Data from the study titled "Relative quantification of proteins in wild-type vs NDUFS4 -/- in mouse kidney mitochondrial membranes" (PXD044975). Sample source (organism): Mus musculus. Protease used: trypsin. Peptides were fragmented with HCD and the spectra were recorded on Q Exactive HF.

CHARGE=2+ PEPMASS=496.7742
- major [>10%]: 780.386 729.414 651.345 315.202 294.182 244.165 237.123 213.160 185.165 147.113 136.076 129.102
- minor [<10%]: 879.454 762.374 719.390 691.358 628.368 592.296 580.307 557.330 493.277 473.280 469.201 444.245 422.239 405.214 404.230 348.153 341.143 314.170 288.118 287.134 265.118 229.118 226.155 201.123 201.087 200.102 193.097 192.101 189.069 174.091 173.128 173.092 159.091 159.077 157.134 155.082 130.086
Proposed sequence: LVEASAQFK - confident, 99%
Modifications: none
Monoisotopic mass: 991.5338 Da
Precursor error: +0.0 ppm
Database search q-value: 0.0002
Source protein: Solute carrier family 12 member 1 (Slc12a1, P55014)
Stretches of unproven order: none
Fragment annotation:
129.102 → y1-H2O
130.086 → y1-NH3
147.113 → y1
159.077 → int. AS
173.092 → int. EA-CO
185.165 → a2
200.102 → int. AQ
201.087 → int. EA
201.123 → int. VE-CO
213.160 → b2
229.118 → int. VE
287.134 → int. SAQ
288.118 → int. EAS
294.182 → y2
404.230 → y3-H2O
405.214 → y3-NH3
422.239 → y3
493.277 → y4
580.307 → y5
651.345 → y6
762.374 → y7-H2O
780.386 → y7
879.454 → y8